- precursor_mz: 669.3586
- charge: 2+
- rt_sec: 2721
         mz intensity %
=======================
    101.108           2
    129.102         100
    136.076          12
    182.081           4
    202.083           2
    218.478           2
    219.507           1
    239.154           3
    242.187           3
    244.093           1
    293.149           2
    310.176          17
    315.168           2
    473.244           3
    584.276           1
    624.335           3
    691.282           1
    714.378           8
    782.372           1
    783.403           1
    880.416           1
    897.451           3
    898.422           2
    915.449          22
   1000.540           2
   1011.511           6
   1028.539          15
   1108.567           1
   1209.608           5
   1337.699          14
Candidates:
1. KTQDQISNIKY, 99%
Mods: none
Precursor mass error: +3.0 ppm
Matched intensity: 53%
Cleavages seen: 6 of 10
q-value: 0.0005
Protein: LIM and SH3 domain protein 1 (LASP1, Q14847)
Protein positions: 112-122
Taxon: Homo sapiens
Residues the ladder does not order: Q3-I6, S7-N8
Marked peaks:
* 101.108 = a1
* 136.076 = Y immonium
* 182.081 = y1
* 202.083 = internal-SN
* 242.187 = internal-IK
* 244.093 = internal-QD
* 293.149 = y2-17
* 310.176 = y2
* 315.168 = internal-ISN
* 624.335 = y5
* 714.378 = b6
* 783.403 = b7-18
* 897.451 = b8-18
* 898.422 = b8-17
* 915.449 = b8
* 1000.540 = a9
* 1011.511 = b9-17
* 1028.539 = b9
* 1108.567 = y9
* 1209.608 = y10
* 1337.699 = prec

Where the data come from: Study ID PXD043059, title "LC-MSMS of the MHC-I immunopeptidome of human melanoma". Derived from Homo sapiens. Experimental condition: extract: MHC class I immunoprecipitated peptides. The analysis was done without digesting the sample with a protease. Tandem mass spectra were obtained on orbitrap.